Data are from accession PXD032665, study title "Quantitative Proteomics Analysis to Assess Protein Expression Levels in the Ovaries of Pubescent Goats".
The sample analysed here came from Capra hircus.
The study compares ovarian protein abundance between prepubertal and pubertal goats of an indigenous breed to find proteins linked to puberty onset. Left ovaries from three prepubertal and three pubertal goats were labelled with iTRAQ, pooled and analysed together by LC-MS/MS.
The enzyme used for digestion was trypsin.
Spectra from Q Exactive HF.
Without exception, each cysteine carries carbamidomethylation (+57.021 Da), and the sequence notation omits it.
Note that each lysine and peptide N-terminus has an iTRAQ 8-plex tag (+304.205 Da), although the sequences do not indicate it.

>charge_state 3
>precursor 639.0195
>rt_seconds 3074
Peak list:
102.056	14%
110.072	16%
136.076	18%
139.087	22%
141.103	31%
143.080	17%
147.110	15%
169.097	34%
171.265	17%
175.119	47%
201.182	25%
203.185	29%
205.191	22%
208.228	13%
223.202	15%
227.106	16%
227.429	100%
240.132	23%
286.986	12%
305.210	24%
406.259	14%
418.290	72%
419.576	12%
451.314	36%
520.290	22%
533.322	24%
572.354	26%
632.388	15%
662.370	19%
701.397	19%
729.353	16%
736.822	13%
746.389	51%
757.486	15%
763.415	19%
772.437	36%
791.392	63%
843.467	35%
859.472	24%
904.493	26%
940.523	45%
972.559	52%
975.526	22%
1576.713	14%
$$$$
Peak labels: y1 175.12; y6 572.35; y7 701.40; y8 772.44; y9 843.47; y10 940.52; b1 418.29; b2 533.32; b3 662.37; b5 904.49; b6 975.53; imm. E 102.06
Call: LN(+0.98)EELAPAAEALAAAR (confident, 99%)
PTMs: deamidation on N2
Chemical formula: C76[13C]7H139N22[15N]O28
Calculated mass: 1914.0365 Da
Intensity explained: 32%
Bonds covered: 10 of 15
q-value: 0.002